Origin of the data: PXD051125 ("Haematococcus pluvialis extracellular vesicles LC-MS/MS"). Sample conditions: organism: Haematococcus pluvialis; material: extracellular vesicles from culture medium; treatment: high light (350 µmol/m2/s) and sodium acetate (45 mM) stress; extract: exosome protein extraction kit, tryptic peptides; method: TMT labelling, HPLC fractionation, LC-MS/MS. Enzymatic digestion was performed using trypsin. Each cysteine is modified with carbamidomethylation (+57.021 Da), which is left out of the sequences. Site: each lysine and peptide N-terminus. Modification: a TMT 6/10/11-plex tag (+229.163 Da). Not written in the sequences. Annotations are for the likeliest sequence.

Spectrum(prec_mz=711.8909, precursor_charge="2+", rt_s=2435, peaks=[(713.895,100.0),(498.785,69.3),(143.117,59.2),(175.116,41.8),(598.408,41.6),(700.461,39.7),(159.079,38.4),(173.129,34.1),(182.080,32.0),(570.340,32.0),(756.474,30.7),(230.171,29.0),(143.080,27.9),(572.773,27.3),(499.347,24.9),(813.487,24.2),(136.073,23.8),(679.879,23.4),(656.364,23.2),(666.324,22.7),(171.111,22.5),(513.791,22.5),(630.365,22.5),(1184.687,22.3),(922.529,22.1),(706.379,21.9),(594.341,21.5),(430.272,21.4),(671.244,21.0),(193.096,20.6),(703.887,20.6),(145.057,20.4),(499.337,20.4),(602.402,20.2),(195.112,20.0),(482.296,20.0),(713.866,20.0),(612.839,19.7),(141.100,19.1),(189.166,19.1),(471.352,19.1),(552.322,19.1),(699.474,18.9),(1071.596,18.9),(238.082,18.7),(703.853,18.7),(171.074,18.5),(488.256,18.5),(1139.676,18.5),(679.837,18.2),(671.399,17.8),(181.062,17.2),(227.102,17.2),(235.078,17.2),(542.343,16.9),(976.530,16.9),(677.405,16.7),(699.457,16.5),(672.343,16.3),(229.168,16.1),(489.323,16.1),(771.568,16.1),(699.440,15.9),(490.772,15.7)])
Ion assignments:
182.08	y1 +Y
499.35	b3 +VAV
598.41	b4 +V
699.46	b5 +T
756.47	b6 +G
813.49	b7 +G
1071.60	b10 +NSG
1184.69	b11 +L
471.35	a3
136.07	imm(Y)
230.17	whole tag
Best match: VAVVTGGNSGLGY
P(correct): 99%
Could also be: none
Chemical formula: C60[13C]4H104N15[15N]O20
Monoisotopic mass: 1421.7717 Da
Error: -3.2 ppm
Intensity explained: 18%
Bonds covered: 8 of 12
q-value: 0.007
Neutral mass: 1421.767 Da
Peptide ends: one end was not made by the enzyme